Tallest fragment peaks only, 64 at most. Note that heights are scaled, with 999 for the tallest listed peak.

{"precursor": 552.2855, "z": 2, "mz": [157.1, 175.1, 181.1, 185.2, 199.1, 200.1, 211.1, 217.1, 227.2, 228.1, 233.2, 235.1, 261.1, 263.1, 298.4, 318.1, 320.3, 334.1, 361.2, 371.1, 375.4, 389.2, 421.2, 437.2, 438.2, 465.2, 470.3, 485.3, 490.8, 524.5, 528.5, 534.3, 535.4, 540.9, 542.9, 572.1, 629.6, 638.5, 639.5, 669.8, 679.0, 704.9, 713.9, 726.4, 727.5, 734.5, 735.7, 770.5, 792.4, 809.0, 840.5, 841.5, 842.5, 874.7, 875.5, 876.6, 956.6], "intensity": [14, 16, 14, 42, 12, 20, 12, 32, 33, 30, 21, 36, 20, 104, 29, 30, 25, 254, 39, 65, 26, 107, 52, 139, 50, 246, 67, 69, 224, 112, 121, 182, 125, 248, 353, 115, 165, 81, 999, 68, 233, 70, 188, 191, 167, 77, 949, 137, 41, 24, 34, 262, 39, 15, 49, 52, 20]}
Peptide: FDAMPFTLR[Label:13C(6)]
Conf.: 99%
Other possibilities: none
Modifications: a heavy SILAC label on R9; Elemental formula: C45[13C]6H76N12O13S; Calculated monoisotopic mass: 1102.5577 Da; Precursor mass error: -1.1 ppm; Share of listed intensity explained: 39%; Bonds covered: 4 of 8; Source protein: Proliferation-associated protein 2G4 (PA2G4, Q9UQ80); Residues: 273-281; Species: Homo sapiens; Measured neutral mass: 1102.556 Da; Residues whose order the peaks leave open: F1-D2, P5-L8
Labelled peaks:
* 181.1 = y1
* 235.1 = a2
* 263.1 = b2
* 320.3 = y5(2+)
* 334.1 = b3
* 421.2 = y7(2+)
* 437.2 = a4
* 465.2 = b4
* 542.9 = precursor-H2O(2+)
* 639.5 = y5
* 770.5 = y6
* 792.4 = b7-H2O
* 841.5 = y7
* 842.5 = y7 isotope

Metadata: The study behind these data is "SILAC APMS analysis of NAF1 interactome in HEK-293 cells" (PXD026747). The sample was prepared from Homo sapiens. Sample conditions: strain: Flp-In T-REx 293; material: cells; time: 3 h induction. Digestion of the proteins employed trypsin. The instrument was LTQ Orbitrap Elite. Fragments were measured at unit resolution, so match them within 0.5 m/z.